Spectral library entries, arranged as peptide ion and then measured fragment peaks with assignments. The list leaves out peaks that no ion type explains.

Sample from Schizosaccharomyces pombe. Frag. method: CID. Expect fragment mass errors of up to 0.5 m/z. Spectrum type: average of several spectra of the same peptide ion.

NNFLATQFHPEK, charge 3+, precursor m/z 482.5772
229.1	9	b2
359.1	8	b3-NH3
373.3	15	y3
376.2	15	b3
377.3	3	b3 M+1
393.2	4	y6++
443.7	24	y7++
535.9	85	y9++
543.3	3	b5-NH3
609.5	100	y10++
657.5	11	y5
658.5	5	y5 M+1
666.6	14	y11++
785.5	4	y6
Est. probability: 99%

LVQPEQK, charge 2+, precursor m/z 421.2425
185.2	26	a2
213.2	27	b2
275.1	6	y2
306.3	21	y5-H2O++
315.2	13	y5++
341.2	26	b3
412.0	81	precursor-H2O++
501.2	67	y4
502.3	8	y4 M+1
611.3	11	y5-H2O
612.3	29	y5-NH3
613.3	3	y5-NH3 M+1
629.3	100	y5
630.4	15	y5 M+1
Est. probability: 95%

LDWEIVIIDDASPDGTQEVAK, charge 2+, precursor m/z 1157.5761
732.5	9	y7
738.4	5	b6-H2O
756.4	10	b6
869.3	30	b7
870.2	7	b7 M+1
926.4	8	y9-H2O
944.4	100	y9
945.4	21	y9 M+1
982.5	22	b8
983.5	5	b8 M+1
1031.5	57	y10
1032.4	10	y10 M+1
1097.5	8	b9
1102.5	12	y11
1217.4	14	y12
1218.5	5	y12 M+1
1265.6	4	b11-H2O
1283.4	27	b11
1284.6	8	b11 M+1
1332.5	28	y13
1333.4	10	y13 M+1
1352.4	14	b12-H2O
1353.5	5	b12-H2O M+1
1370.4	44	b12
1371.6	17	b12 M+1
1427.7	4	y14-H2O
1445.5	14	y14
1446.5	8	y14 M+1
1558.6	13	y15
1559.6	9	y15 M+1
1582.5	5	b14
1658.0	9	y16
1740.8	8	b16
1998.1	7	b18
1998.9	6	b18 M+1
Est. probability: 99%

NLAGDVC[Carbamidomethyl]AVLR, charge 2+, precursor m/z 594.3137
200.2	12	a2
211.1	5	b2-NH3
228.1	19	b2
288.2	10	y2
299.2	16	b3
356.2	12	b4
387.3	6	y3
458.4	7	y4
471.2	7	b5
480.9	11	y9++
553.2	8	b6-NH3
570.3	10	b6
585.1	33	precursor-H2O++
618.4	31	y5
717.5	19	y6
718.6	6	y6 M+1
832.4	12	y7
883.4	6	b9-NH3
889.4	75	y8
890.5	13	y8 M+1
900.5	9	b9
960.4	100	y9
961.5	18	y9 M+1
1013.4	6	b10
Est. probability: 99%